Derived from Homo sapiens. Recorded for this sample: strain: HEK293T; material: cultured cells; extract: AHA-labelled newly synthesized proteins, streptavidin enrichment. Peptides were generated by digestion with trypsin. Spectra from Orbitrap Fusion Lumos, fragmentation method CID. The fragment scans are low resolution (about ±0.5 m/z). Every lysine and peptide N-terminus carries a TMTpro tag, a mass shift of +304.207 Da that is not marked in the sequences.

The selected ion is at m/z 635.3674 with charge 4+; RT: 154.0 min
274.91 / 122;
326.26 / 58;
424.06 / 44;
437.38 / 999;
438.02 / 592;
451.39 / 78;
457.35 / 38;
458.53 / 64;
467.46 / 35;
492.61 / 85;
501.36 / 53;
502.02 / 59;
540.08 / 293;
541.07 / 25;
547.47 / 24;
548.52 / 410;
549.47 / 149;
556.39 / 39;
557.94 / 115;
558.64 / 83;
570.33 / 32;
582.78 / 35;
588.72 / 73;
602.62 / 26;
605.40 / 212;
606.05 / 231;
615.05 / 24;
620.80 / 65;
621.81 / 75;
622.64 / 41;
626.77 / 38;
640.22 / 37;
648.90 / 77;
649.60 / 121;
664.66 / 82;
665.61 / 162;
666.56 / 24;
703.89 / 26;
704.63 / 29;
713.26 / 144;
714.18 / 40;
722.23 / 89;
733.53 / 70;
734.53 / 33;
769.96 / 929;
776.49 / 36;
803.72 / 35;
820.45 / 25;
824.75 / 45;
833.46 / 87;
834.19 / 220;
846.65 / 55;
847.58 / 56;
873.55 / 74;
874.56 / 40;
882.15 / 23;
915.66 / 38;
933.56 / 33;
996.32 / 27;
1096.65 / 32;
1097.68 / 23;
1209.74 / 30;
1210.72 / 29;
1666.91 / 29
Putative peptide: DLSILSYLSQLQPPMPK (0.99)
Modifications: only the fixed ones
Theoretical neutral mass: 2537.4424 Da
Precursor mass error: -0.8 ppm
Intensity explained: 46%
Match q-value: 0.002
From protein: Polynucleotide 5'-hydroxyl-kinase NOL9 (NOL9, Q5SY16)
Position in protein: 521-537
Measured neutral mass: 2537.440 Da
Order not shown by the fragments: D1-I4, P14-M15
Peak identities:
274.91 / 122 [y2(2+)];
326.26 / 58 [?];
424.06 / 44 [?];
437.38 / 999 [y5(2+)];
438.02 / 592 [?];
451.39 / 78 [y1];
457.35 / 38 [?];
458.53 / 64 [?];
467.46 / 35 [?];
492.61 / 85 [?];
501.36 / 53 [y6(2+)];
502.02 / 59 [?];
540.08 / 293 [?];
541.07 / 25 [?];
547.47 / 24 [?];
548.52 / 410 [y2];
549.47 / 149 [y2 isotope];
556.39 / 39 [?];
557.94 / 115 [y7(2+)];
558.64 / 83 [?];
570.33 / 32 [?];
582.78 / 35 [?];
588.72 / 73 [?];
602.62 / 26 [?];
605.40 / 212 [b8(2+)];
606.05 / 231 [?];
615.05 / 24 [?];
620.80 / 65 [?];
621.81 / 75 [?];
622.64 / 41 [?];
626.77 / 38 [?];
640.22 / 37 [?];
648.90 / 77 [b9(2+)];
649.60 / 121 [?];
664.66 / 82 [?];
665.61 / 162 [y9(2+)];
666.56 / 24 [?];
703.89 / 26 [?];
704.63 / 29 [?];
713.26 / 144 [b10(2+) or y10-H2O(2+)];
714.18 / 40 [?];
722.23 / 89 [y10(2+)];
733.53 / 70 [b4];
734.53 / 33 [b4 isotope];
769.96 / 929 [?];
776.49 / 36 [y4];
803.72 / 35 [y11(2+)];
820.45 / 25 [?];
824.75 / 45 [?];
833.46 / 87 [b12(2+)];
834.19 / 220 [?];
846.65 / 55 [b5];
847.58 / 56 [?];
873.55 / 74 [y5];
874.56 / 40 [y5 isotope];
882.15 / 23 [b13(2+)];
915.66 / 38 [b6-H2O];
933.56 / 33 [b6];
996.32 / 27 [b15(2+)];
1096.65 / 32 [b7];
1097.68 / 23 [?];
1209.74 / 30 [b8];
1210.72 / 29 [b8 isotope];
1666.91 / 29 [?]